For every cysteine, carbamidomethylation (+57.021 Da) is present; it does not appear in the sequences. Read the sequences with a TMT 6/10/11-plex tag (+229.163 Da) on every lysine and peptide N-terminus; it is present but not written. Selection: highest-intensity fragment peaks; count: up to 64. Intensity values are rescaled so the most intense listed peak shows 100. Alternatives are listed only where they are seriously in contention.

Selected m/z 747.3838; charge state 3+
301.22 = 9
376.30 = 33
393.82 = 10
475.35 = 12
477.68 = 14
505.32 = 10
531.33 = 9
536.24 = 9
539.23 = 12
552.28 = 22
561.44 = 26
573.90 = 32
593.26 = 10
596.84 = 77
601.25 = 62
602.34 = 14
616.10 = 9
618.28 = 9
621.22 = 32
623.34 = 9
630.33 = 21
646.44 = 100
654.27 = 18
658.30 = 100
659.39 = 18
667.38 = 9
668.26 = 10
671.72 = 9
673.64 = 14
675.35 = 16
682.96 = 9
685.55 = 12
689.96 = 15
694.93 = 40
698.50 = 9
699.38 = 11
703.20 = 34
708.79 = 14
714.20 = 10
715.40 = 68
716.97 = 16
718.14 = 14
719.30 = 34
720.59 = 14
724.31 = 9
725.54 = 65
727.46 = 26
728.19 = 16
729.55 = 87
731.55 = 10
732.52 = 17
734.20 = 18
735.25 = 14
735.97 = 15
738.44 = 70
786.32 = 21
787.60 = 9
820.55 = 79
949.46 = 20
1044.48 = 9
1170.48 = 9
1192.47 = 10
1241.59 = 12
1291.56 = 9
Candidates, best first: {"MEEACGTIAVYQGPQK": 0.99}
Theoretical neutral mass: 2239.1383 Da | Error: -3.9 ppm | Protein match: Ras GTPase-activating protein 2 (RASA2, Q15283) | Species: Homo sapiens | Residues whose order the peaks leave open: M1-G6, T7-I8, P14-Q15
What each peak is: {"376.30": "y1", "601.25": "y3", "658.30": "y4", "786.32": "y5", "393.82": "y5²⁺", "949.46": "y6", "475.35": "y6²⁺", "667.38": "y10²⁺", "561.44": "b8²⁺", "1192.47": "b9", "596.84": "b9²⁺", "1291.56": "b10", "646.44": "b10²⁺", "820.55": "b13²⁺", "602.34": "y3+i", "659.39": "y4+i"}

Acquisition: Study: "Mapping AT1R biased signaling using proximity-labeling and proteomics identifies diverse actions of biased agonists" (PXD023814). The material is from Homo sapiens. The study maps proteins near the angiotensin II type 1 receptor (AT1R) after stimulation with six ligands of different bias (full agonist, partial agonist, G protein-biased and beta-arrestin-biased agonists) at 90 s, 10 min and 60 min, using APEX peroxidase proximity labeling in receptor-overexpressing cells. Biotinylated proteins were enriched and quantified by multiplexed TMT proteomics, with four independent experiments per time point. Conditions of this sample: material: cells (streptavidin-enriched proximity-labeled proteins); genotype: doxycycline-inducible AT1R-APEX overexpression; extract: biotin-streptavidin enrichment; method: TMT multiplexed labeling, Orbitrap. Proteins were cut into peptides with trypsin. Precursor fragmentation: CID. Fragments were measured at unit resolution, so match them within 0.5 m/z.